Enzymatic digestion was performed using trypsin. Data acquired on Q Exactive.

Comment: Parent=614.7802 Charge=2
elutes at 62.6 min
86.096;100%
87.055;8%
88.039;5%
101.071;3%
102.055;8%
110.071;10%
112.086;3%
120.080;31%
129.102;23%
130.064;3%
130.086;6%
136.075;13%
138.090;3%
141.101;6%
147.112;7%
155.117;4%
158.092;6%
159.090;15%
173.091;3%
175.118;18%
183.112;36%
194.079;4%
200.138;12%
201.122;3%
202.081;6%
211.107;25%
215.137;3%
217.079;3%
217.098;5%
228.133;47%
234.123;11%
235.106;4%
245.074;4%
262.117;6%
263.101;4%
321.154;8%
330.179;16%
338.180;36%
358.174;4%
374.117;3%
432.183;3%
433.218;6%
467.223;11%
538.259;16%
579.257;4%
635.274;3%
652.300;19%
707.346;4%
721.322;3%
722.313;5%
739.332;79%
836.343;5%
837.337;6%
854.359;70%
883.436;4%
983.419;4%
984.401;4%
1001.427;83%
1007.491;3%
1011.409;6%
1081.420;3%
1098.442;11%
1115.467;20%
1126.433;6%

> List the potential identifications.
LNFDSNAEYR (99%)

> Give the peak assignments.
imm. L/I (86.096) | imm. N (87.055) | imm. D (88.039) | imm. E (102.055) | imm. R-NH3 (112.086) | imm. F (120.080) | imm. Y (136.075) | y1-NH3 (158.092) | y1 (175.118) | a2 (200.138) | internal SN (202.081) | b2-NH3 (211.107) | b2 (228.133) | internal NF-CO (234.123) | internal FD-CO (235.106) | internal NF (262.117) | internal FD (263.101) | y2-NH3 (321.154) | y2 (338.180) | b3-NH3 (358.174) | y3 (467.223) | y4 (538.259) | y5-NH3 (635.274) | y5 (652.300) | y6-H2O (721.322) | y6 (739.332) | y7-H2O (836.343) | y7-NH3 (837.337) | y7 (854.359) | y8-H2O (983.419) | y8-NH3 (984.401) | y8 (1001.427) | y9-NH3 (1098.442) | y9 (1115.467)

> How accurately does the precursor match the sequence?
The expected m/z is 614.7833, making the error -5.0 ppm.

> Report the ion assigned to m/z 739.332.
The identity of the m/z 739.332 peak is y6: the last 6 residues (SNAEYR), charge 1+.

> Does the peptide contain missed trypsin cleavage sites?
Missed sites: 0.